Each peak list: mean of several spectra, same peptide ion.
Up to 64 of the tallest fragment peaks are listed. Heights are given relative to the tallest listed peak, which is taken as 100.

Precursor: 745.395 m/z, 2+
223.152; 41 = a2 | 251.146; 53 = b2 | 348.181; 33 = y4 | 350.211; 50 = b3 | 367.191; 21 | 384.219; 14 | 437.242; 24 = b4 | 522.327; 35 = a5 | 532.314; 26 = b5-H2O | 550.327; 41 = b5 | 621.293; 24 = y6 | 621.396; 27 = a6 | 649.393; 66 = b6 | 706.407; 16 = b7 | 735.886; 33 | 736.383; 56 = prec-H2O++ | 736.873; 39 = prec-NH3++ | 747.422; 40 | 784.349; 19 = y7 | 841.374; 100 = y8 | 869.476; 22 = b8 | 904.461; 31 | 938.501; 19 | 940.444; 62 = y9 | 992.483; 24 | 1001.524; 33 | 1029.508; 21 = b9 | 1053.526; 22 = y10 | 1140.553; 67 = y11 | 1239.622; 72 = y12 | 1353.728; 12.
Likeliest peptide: HLVSLVGYC(+57.02)ISGGK (confident, 99%)
Modifications: carbamidomethylation on C9
Molecular formula: C66H108N18O19S
Explained intensity: 80%
Cleavages seen: 9 of 13

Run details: Organism: Zea mays. The spectra were recorded with CID fragmentation.